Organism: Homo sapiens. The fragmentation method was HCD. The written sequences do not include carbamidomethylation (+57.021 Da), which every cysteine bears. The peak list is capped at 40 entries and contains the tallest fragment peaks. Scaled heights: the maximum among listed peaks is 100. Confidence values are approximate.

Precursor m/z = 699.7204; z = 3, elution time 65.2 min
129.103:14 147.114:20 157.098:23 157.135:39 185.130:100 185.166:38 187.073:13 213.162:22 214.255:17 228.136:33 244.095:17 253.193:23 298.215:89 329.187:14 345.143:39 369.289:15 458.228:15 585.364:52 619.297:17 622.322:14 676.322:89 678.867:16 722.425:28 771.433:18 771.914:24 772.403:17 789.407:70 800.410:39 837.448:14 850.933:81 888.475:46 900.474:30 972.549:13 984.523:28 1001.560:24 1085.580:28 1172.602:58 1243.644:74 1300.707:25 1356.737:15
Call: VGAASAVLQGELLVLGGYSHR
Posterior probability: 0.90
PTMs: none | Elemental formula: C93H153N27O28 | Mass error: +0.7 ppm | Explained intensity: 29% | Backbone bonds with an ion: 9 of 20 | Source protein: Kelch-like protein 33 (KLHL33, A6NCF5) | Measured neutral mass: 2096.139 Da | Order not shown by the fragments: V1-G2, A4-V7, L8-Q9, G10-L12, G17-R21
Annotated peaks: 676.322: y_6 | 789.407: y_7 | 888.475: y_8 | 228.136: b_3 | 1300.707: y_12 | 1001.560: y_9 | 157.098: b_2 | 771.433: y_14++ | 619.297: y_5 | 129.103: a_2 | 837.448: b_10-NH3 | 329.187: int ASAV